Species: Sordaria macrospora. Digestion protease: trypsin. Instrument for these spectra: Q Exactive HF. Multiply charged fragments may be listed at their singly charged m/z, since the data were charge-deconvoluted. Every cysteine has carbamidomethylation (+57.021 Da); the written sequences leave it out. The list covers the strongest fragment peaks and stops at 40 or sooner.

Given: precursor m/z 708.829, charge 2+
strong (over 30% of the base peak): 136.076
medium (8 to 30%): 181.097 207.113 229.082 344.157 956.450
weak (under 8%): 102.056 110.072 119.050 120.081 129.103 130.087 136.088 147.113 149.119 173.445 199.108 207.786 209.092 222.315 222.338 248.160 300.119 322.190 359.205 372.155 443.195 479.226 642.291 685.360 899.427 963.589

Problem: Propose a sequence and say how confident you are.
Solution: EPYAGGSIYCATK [very high]

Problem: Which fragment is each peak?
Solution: a1 102.06; y1-H2O 129.10; y1-NH3 130.09; immonium Y 136.08; y1 147.11; a2 199.11; b2-H2O 209.09; y2 248.16; b3-H2O 372.16; b4-H2O 443.20; y4 479.23; y5 642.29; y8 899.43; y9 956.45

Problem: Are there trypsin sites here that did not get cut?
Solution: No.

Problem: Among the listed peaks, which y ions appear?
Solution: y1, y2, y4, y5, y8 and y9.

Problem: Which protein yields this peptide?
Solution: Oxidoreductase (SMACR_03789, A0A8S9A365), residues 272 to 284.

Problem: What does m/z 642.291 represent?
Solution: At m/z 642.291 the ion is y5, which denotes the last 5 residues (YCATK), charge 1+.